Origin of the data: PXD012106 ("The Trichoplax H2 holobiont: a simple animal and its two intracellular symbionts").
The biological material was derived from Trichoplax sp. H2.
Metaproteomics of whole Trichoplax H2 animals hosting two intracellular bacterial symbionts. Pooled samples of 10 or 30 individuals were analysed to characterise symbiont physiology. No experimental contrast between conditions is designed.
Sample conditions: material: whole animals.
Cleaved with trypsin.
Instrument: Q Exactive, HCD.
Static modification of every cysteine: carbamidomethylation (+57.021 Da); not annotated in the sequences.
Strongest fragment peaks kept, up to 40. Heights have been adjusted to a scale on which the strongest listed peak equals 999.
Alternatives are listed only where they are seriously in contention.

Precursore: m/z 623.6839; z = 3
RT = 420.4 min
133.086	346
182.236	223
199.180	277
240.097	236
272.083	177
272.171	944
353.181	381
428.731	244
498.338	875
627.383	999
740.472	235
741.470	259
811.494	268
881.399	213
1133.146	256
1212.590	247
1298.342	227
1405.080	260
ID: EQLIIGAMAMALEIIPR (confidence 0.90)
Monoisotopic mass: 1868.0264 Da
Precursor error: +1.9 ppm
Matched intensity: 59%
Bond coverage: 5 of 16
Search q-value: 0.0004
Protein: T-complex protein 1 subunit eta (TRIADDRAFT_51102, B3SBX6)
Residues whose order the peaks leave open: E1-M10, P16-R17
Annotation:
627.383: y5
272.171: y2
498.338: y4
353.181: b3-18
811.494: y7
240.097: b2-18
740.472: y6